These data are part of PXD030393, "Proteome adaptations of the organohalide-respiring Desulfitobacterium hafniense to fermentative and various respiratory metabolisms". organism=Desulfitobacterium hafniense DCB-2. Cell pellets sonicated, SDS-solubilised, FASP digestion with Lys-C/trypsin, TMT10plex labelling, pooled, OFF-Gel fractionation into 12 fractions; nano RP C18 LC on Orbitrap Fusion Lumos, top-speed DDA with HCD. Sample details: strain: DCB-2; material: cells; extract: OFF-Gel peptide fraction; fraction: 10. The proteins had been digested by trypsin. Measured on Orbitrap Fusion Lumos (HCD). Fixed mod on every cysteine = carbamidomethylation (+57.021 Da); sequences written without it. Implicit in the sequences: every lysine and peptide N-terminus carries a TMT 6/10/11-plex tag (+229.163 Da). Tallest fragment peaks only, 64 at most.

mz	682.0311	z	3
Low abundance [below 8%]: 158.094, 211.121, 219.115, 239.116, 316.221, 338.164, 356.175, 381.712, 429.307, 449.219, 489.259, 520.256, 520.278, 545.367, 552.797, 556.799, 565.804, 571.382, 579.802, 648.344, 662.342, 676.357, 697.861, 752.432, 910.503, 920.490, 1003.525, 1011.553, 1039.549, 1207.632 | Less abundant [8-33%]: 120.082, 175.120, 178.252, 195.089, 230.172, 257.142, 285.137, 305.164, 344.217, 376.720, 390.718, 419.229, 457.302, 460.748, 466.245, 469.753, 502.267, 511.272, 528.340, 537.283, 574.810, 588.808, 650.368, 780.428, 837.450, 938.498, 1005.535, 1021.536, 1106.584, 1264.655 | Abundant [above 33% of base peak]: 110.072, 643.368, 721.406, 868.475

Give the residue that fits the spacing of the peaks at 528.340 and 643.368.
It works out to 115.028, which fits aspartate (D) (residue mass 115.027).

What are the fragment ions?
y1 +R 175.120
y4 +GSF 466.245
y5 +A 537.283
y6 +I 650.368
y7 +A 721.406
y8 +F 868.475
y9 +H 1005.535
y10 +T 1106.584
y11 +T 1207.632
y12 +G 1264.655
b1 +N 344.217
b2 +L 457.302
b3 +A 528.340
b4 +D 643.368
b5 +H 780.428
b5++ 390.718
b6 +G 837.450
b6++ 419.229
b7 +T 938.498
b7++ 469.753
b8 +T 1039.549
b8++ 520.278
b9++ +H 588.808
b10++ +F 662.342
b11++ +A 697.861
y1-NH3 158.094
y2-NH3 305.164
y4-NH3 449.219
y5-NH3 520.256
b5-H2O++ 381.712
b7-H2O 920.490
b7-H2O++ 460.748
b8-H2O 1021.536
b8-H2O++ 511.272
b9-H2O++ 579.802
a1 316.221
a2 429.307
a5 752.432
a7 910.503
a8 1011.553
p-NH3+++ 676.357
internal HG 195.089
internal TH-CO 211.121
internal FA 219.115
internal TH 239.116
internal HF-CO 257.142
internal HF 285.137
internal HFA 356.175
H immonium 110.072
F immonium 120.082
whole tag 230.172

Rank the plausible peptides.
NLADHGTTHFAIAGSFR
ID confidence: 99%
Not ruled out: none found